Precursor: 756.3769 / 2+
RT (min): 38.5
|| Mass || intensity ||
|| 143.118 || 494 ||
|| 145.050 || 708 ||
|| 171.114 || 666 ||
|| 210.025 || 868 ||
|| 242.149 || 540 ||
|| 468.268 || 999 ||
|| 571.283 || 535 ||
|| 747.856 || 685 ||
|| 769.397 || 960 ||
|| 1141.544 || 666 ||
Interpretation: GLAEEDKTAEHGVR
Posterior probability: 90%
Modifications: none
Theoretical neutral mass: 1510.7376 Da
Error: +1.1 ppm
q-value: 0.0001
Residues the ladder does not order: G1-L2, E5-K7, T8-E10, H11-R14
Peak annotations:
468.27	y4
769.40	y7
1141.54	y10
571.28	y10++
171.11	b2
242.15	b3
143.12	a2
747.86	prec-NH3++

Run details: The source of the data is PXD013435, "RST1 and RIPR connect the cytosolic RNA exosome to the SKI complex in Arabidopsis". The sample material stems from Arabidopsis thaliana. Sample details: strain: Col-0; material: flower buds. Digestion was done with trypsin. Measurements were performed with Q Exactive as the instrument.